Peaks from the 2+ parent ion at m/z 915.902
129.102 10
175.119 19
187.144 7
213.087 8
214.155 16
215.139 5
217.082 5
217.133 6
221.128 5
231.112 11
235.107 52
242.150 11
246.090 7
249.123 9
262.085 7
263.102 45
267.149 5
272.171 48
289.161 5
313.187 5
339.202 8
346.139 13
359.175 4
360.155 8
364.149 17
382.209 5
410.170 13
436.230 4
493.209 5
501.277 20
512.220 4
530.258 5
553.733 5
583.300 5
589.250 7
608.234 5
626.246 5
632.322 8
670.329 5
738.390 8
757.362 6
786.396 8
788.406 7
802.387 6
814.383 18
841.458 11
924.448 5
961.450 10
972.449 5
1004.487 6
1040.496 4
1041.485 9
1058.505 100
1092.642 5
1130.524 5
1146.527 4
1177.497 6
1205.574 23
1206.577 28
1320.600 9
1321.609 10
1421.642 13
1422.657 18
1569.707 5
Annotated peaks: 175.119 -> y1 +R; 289.161 -> y2 +N; 436.230 -> y3 +F; 583.300 -> y4 +F; 670.329 -> y5 +S; 757.362 -> y6 +S; 814.383 -> y7 +G; 961.450 -> y8 +F; 1058.505 -> y9 +P; 1205.574 -> y10 +F; 1320.600 -> y11 +D; 1421.642 -> y12 +T; 263.102 -> b2 +DF; 410.170 -> b3 +F; 626.246 -> b5 +TD; 1040.496 -> y9-H2O; 1041.485 -> y9-NH3; 493.209 -> b4-H2O; 608.234 -> b5-H2O; 235.107 -> a2; 217.082 -> TD internal; 221.128 -> FT-CO internal; 231.112 -> FT-H2O internal; 249.123 -> FT internal; 346.139 -> FTD-H2O internal; 360.155 -> DFP internal; 364.149 -> FTD internal; 1206.577 -> y10 13C; 1321.609 -> y11 13C; 1422.657 -> y12 13C
What it could be: {"DFFTDFPFGSSFFNR": 0.90}
Mods: none
Theoretical neutral mass: 1829.8049 Da
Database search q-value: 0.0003
Protein: Chaperone protein DnaJ (dnaJ, B5Y7H3)
Protein positions: 94-108
Measured neutral mass: 1829.789 Da
Order not shown by the fragments: D1-F2

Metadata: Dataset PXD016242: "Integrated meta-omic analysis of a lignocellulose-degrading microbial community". Recorded for this sample: organism: SEM1b microbial consortium (Ruminiclostridium thermocellum, Coprothermobacter proteolyticus, Methanothermobacter thermautotrophicus and others); material: cells from culture; medium: spruce cellulose medium; time: 13 h. Digested with trypsin. Spectra were recorded on Q Exactive using HCD fragmentation.